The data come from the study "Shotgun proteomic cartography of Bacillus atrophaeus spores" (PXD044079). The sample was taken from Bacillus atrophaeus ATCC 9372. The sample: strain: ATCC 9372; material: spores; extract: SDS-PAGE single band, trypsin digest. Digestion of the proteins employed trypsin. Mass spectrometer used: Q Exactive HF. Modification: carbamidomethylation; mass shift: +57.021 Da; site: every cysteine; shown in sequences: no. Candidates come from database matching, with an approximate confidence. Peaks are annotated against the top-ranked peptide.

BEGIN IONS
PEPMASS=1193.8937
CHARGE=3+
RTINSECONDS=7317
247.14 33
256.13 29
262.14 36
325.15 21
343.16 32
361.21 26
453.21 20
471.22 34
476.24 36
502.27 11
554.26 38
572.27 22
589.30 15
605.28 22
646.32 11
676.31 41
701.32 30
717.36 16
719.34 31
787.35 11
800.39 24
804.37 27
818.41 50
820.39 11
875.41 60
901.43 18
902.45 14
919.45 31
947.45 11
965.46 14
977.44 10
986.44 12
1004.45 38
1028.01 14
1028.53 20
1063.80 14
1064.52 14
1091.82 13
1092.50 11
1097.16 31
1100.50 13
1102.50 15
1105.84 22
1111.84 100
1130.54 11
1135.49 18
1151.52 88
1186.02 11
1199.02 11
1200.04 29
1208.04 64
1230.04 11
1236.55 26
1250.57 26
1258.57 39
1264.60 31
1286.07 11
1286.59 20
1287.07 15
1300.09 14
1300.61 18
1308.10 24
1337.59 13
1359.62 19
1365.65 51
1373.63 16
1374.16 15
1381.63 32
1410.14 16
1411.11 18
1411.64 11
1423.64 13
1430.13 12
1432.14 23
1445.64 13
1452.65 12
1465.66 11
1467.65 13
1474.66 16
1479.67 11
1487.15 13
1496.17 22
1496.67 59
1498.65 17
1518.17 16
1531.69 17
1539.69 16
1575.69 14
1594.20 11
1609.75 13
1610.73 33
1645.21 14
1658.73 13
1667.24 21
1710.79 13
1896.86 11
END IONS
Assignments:
m/z 262.14: y2 +DK
m/z 361.21: y3 +V
m/z 476.24: y4 +D
m/z 605.28: y5 +E
m/z 676.31: y6 +A
m/z 804.37: y7 +Q
m/z 875.41: y8 +A
m/z 1004.45: y9 +E
m/z 1151.52: y10 +F
m/z 1264.60: y11 +L
m/z 1365.65: y12 +T
m/z 1496.67: y13 +M
m/z 1609.75: y14 +L
m/z 1102.50: y20^2
m/z 1208.04: y22^2 +PN
m/z 1258.57: y23^2 +T
m/z 1308.10: y24^2 +V
m/z 1381.63: y25^2 +F
m/z 1432.14: y26^2 +T
m/z 1496.17: y28^2 +GA
m/z 1539.69: y29^2 +S
m/z 1667.24: y32^2 +PSA
m/z 1111.84: y32^3
m/z 247.14: b2 +FV
m/z 502.27: b5 +PSA
m/z 589.30: b6 +S
m/z 646.32: b7 +G
m/z 717.36: b8 +A
m/z 818.41: b9 +T
m/z 965.46: b10 +F
m/z 1064.52: b11 +V
m/z 787.35: y7-17
m/z 986.44: y9-18
m/z 1479.67: y13-17
m/z 1199.02: y22-18^2
m/z 1423.64: y26-17^2
m/z 1658.73: y32-17^2
m/z 800.39: b9-18
m/z 947.45: b10-18
m/z 256.13: PSA internal
m/z 343.16: PSAS internal
m/z 471.22: PSASGA internal
Candidate sequences:
1. FVPSASGATFVTPNPATGETLMTLFEAQAEDVDK + a potassium ion in place of a proton (+37.956 Da) (site open) (90%)
Organism: Bacillus atrophaeus